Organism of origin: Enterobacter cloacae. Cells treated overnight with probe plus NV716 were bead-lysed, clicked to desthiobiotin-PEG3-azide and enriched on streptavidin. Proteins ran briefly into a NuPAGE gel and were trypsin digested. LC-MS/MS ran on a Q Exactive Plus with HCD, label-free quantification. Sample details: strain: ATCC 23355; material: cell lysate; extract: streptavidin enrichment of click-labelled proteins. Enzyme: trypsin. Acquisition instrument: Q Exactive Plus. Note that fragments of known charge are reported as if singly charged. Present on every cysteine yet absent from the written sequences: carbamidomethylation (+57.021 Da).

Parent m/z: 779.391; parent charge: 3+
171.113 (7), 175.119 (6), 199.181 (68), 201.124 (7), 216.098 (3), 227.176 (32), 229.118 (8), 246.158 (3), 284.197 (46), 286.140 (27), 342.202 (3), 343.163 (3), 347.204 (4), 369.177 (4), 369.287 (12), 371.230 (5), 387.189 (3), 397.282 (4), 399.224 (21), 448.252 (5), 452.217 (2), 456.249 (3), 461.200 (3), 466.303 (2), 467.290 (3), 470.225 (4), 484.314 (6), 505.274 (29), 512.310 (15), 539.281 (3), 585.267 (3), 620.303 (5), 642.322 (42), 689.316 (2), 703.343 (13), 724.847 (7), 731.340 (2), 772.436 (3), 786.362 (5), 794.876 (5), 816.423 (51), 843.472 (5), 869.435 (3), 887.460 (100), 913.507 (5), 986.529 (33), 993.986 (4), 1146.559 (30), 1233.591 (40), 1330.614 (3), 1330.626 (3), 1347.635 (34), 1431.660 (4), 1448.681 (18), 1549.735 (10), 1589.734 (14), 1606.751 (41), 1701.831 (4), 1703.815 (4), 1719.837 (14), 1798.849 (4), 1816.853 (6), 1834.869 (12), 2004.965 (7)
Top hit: not identified
Neutral mass: 2335.151 Da